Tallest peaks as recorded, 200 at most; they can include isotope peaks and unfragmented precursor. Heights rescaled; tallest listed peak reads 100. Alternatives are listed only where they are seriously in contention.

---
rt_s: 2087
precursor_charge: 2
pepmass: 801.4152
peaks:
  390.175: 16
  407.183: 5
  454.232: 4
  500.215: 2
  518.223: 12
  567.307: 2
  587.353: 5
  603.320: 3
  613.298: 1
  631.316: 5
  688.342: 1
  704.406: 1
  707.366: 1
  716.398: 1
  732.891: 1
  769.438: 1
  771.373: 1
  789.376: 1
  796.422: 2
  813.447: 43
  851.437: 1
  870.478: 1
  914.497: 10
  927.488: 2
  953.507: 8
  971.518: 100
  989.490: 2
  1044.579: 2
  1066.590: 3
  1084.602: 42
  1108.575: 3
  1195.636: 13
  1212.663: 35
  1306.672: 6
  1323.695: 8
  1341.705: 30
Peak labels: 390.175 b3, 454.232 b4-CH4SO, 500.215 b4-H2O, 518.223 b4, 587.353 y5, 603.320 a5, 613.298 b5-H2O, 631.316 b5, 688.342 b6, 716.398 y6, 771.373 b7-H2O, 789.376 b7, 796.422 y7-NH3, 813.447 y7, 914.497 y8, 953.507 y9-H2O, 971.518 y9, 1066.590 y10-H2O, 1084.602 y10, 1195.636 y11-NH3, 1212.663 y11, 1323.695 y12-H2O, 1341.705 y12
Top candidate: M[+15.9949]LEQIGTPEALDLR [confident]
Mods: oxidation on M1
Elemental formula: C68H116N18O24S
Cleavages seen: 8 of 13
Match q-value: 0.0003
Neutral mass: 1600.816 Da

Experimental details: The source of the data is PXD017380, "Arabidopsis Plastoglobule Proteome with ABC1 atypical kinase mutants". The material is from Arabidopsis thaliana. Proteins were digested with trypsin. The instrument used was Q Exactive.